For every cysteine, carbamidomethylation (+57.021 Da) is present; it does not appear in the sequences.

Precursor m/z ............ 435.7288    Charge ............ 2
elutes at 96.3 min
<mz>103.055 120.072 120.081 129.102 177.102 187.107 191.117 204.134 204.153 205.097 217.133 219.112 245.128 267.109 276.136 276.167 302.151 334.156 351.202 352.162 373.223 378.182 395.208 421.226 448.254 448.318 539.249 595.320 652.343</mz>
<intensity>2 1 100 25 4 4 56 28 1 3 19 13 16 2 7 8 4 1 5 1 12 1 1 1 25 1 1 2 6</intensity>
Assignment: AFGFPFKG
How sure: firm, 99%
Other candidates: nothing close
PTMs: none | Calculated monoisotopic mass: 869.4436 Da | Precursor mass error: -0.6 ppm | Share of listed intensity explained: 87% | Bonds covered: 5 of 7 | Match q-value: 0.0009 | Observed mass: 869.443 Da
Annotation:
120.081  immonium F
177.102  int. FG-CO
187.107  y2-NH3
191.117  a2
204.134  y2
205.097  int. FG
217.133  int. FP-CO
219.112  b2
245.128  int. FP
276.136  b3
302.151  int. GFP
351.202  y3
352.162  int. FGF
373.223  int. PFK
448.254  y4
595.320  y5
652.343  y6

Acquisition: The proteins had been digested by trypsin. The spectra come from Q Exactive, and fragmentation was by HCD.